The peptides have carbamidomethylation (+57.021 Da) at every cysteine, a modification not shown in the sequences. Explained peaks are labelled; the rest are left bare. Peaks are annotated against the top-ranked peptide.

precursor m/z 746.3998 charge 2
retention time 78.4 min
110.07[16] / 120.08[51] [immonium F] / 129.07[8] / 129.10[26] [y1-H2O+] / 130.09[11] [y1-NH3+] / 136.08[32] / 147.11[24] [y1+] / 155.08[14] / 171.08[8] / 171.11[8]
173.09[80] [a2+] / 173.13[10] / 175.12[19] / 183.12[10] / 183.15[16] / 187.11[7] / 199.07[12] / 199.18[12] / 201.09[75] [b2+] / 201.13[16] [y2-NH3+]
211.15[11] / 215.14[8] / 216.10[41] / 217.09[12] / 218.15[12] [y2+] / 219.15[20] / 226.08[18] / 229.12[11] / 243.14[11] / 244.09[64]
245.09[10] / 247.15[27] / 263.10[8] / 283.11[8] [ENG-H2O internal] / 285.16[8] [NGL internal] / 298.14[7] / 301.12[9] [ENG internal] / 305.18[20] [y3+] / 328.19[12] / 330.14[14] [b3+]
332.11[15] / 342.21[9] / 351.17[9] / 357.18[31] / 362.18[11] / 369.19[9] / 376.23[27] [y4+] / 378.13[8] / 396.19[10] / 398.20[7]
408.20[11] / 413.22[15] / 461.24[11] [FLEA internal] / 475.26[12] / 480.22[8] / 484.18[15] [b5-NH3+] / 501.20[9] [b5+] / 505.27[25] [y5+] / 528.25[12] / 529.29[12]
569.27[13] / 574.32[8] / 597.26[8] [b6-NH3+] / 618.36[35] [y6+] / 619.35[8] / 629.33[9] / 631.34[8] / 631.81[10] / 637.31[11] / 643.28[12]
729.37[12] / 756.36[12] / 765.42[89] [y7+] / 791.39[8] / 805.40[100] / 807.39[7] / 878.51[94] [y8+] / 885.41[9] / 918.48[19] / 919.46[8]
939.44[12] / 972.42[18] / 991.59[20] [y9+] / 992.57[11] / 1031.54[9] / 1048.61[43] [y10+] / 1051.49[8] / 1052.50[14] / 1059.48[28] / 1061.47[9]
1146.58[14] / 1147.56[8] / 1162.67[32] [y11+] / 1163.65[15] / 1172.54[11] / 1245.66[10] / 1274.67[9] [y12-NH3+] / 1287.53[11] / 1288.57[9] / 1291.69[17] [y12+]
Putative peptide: AEENGLLFLEASAK
How sure: 0.99
Also possible: none
PTMs: none | Theoretical neutral mass: 1490.7617 Da | Explained intensity: 43% | Cleavages seen: 12 of 13 | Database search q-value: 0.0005 | Protein: Ras-related protein Rab-14 (RAB14, P61106) | Location: 143-156 | Precursor neutral mass: 1490.785 Da | Specificity: one end was not made by the enzyme | Stretches of unproven order: A1-E2

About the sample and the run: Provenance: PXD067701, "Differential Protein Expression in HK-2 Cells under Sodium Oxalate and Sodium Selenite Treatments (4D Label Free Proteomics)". Taxonomy: Homo sapiens. The sample: strain: HK-2; material: cells. The proteins underwent trypsin digestion. MS2 spectra: HCD, acquired on Q Exactive.